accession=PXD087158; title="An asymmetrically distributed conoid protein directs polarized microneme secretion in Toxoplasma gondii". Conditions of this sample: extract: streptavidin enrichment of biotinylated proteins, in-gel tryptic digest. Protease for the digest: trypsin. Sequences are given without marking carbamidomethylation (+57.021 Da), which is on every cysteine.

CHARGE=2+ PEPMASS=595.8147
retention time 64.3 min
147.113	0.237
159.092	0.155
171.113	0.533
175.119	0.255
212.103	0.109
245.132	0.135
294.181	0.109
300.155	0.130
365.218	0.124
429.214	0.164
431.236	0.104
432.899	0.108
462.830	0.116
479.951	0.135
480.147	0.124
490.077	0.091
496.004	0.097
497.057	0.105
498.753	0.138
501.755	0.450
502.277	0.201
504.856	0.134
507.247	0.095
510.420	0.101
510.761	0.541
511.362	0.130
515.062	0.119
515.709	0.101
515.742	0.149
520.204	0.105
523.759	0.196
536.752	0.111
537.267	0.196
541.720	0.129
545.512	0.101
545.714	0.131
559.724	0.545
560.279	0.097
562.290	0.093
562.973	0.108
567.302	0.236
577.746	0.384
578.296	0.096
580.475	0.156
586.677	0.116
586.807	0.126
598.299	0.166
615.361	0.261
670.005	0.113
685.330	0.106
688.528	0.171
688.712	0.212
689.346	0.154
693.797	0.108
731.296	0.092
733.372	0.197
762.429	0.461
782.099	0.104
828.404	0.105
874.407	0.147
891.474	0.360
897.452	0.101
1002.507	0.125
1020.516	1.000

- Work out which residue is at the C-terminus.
  Lysine (K)

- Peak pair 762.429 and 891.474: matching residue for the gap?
  Delta = 129.045; match: glutamate (E) (residue mass 129.043).

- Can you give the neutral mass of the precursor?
  Using (m/z − 1.00728) × 2, the mass is 1189.615 Da.

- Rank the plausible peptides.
  GIEEFLHAFK
Reliability: confident, 99%
Could also be: -

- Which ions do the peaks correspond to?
  147.113: y1
294.181: y2
365.218: y3
502.277: y4
615.361: y5
762.429: y6
891.474: y7
1020.516: y8
510.761: y8^2+
567.302: y9^2+
171.113: b2
300.155: b3
689.346: b6
897.452: b8
1002.507: y8-H2O
501.755: y8-H2O^2+
586.807: prec-H2O^2+

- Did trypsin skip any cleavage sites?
  No site was missed.

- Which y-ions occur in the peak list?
  y1, y2, y3, y4, y5, y6, y7, y8 and y9.

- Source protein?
  AP2 domain transcription factor AP2XI-2 (AP2XI2, A0A125YJB8), residues 1015 to 1024.